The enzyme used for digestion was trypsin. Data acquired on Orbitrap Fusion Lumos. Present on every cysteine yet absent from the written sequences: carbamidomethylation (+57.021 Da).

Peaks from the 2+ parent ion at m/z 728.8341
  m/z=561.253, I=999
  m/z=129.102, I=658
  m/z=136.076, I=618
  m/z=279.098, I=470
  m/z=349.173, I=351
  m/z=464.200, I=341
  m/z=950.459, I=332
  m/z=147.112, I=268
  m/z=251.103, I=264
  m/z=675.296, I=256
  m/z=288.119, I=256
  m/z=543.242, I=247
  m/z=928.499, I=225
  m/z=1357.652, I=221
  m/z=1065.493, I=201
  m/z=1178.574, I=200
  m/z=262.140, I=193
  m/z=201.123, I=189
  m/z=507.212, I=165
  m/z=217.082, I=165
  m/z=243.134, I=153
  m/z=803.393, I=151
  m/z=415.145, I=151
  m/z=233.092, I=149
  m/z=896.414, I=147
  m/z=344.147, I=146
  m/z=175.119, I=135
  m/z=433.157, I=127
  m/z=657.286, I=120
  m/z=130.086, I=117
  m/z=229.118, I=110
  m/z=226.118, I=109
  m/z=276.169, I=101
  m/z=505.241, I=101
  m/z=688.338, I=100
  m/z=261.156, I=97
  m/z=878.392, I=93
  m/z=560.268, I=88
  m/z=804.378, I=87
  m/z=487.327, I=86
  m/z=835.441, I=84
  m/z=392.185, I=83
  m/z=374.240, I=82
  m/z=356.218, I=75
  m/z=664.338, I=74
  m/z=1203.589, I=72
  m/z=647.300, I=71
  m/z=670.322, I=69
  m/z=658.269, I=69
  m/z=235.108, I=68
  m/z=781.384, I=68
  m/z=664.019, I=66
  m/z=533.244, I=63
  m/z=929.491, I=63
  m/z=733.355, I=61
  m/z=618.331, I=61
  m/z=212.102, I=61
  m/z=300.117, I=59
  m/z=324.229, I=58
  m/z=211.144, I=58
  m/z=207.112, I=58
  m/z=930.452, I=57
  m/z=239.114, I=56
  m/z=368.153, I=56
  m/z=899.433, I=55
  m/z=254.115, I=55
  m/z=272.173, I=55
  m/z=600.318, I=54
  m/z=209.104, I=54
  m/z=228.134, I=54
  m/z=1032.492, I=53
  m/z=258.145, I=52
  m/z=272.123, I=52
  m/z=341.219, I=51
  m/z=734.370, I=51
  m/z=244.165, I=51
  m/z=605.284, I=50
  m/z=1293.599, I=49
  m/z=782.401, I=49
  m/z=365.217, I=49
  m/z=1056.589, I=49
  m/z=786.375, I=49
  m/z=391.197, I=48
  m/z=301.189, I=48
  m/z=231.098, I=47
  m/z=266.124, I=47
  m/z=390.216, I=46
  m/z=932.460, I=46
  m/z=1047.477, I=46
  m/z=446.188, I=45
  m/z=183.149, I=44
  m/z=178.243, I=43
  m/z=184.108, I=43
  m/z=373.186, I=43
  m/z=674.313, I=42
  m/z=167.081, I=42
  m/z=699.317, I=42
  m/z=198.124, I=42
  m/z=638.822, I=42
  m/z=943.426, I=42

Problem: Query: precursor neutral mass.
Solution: 1455.654 Da, obtained as 2 × (m/z − 1.00728).

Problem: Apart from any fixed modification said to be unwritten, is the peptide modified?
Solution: Yes. Modification(s): deamidation on N9.

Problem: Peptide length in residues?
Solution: Length: 12 residues.

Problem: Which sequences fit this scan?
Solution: YDLDFKNPN[Deamidated]SDK (firm)

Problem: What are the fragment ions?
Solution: 129.102 [y1-H2O]; 130.086 [y1-NH3]; 136.076 [immonium Y]; 147.112 [y1]; 184.108 [internal NP-CO]; 201.123 [internal DL-CO]; 212.102 [internal NP]; 229.118 [internal DL]; 251.103 [a2]; 262.140 [y2]; 276.169 [internal FK]; 279.098 [b2]; 344.147 [internal DLD]; 349.173 [y3]; 390.216 [internal FKN]; 391.197 [internal DFK]; 392.185 [b3]; 415.145 [internal PN[Deamidated]SD]; 446.188 [y4-H2O]; 464.200 [y4]; 505.241 [internal DFKN]; 507.212 [b4]; 533.244 [y9^2]; 543.242 [y5-H2O]; 561.253 [y5]; 647.300 [y11^2]; 657.286 [y6-H2O]; 658.269 [y6-NH3]; 675.296 [y6]; 786.375 [y7-NH3]; 803.393 [y7]; 896.414 [b7]; 932.460 [y8-H2O]; 950.459 [y8]; 1047.477 [y9-H2O]; 1065.493 [y9]; 1178.574 [y10]; 1293.599 [y11]

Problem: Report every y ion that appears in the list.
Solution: y1, y2, y3, y4, y5, y6, y7, y8, y9, y10 and y11.

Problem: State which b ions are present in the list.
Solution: b2, b3, b4 and b7.